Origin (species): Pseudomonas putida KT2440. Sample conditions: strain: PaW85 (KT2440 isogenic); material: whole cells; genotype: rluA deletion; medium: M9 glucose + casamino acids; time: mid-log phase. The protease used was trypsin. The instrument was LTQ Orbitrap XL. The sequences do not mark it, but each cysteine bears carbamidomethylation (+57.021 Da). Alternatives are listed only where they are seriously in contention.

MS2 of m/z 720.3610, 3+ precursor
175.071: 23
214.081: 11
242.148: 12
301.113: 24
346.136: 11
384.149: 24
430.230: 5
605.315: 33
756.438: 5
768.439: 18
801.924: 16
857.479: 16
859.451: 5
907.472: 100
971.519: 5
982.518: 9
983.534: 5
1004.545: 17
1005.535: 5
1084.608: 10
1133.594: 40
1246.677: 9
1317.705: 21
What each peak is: b2 at 175.07, b3-H2O at 214.08, b4 at 346.14, int(PNGD) at 384.15, y4 at 430.23, y7 at 756.44, y15²⁺ at 801.92, y8 at 857.48, y17²⁺ at 907.47, y9 at 1004.55, y10 at 1133.59, y11 at 1246.68, y12 at 1317.71
Peptide matches: {"SSGNPNGDIAIEFTGLRPGEK": "confident"}
Precursor error: -2.0 ppm
Bonds covered: 10 of 20
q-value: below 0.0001
Taxon: Pseudomonas putida
Neutral mass: 2158.061 Da
Stretches of unproven order: G3-N4, P5-N6, G7-I9, G15-R17, P18-K21